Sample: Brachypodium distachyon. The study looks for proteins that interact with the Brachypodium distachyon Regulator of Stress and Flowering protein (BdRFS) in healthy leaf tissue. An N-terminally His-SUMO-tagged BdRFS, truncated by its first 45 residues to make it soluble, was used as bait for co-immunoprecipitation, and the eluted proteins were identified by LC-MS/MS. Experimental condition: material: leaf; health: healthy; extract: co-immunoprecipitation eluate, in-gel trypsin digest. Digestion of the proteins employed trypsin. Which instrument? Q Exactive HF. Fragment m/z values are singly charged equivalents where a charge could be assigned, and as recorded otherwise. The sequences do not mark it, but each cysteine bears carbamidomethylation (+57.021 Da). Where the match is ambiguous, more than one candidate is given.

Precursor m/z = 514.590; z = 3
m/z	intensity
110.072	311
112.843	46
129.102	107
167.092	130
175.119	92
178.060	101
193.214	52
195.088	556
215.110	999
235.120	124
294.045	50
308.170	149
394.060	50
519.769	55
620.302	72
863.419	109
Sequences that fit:
- GHLPHHGSVAGETSR | strong, 90%
Modified residues: none
Elemental formula: C64H100N24O21
Theoretical neutral mass: 1540.7495 Da
Matched intensity: 51%
Species: Brachypodium distachyon
Peaks accounted for:
imm(H) 110.072
a_2 167.092
y_1 175.119
b_2 195.088
PH internal 235.120
b_3 308.170
y_6 620.302
y_9 863.419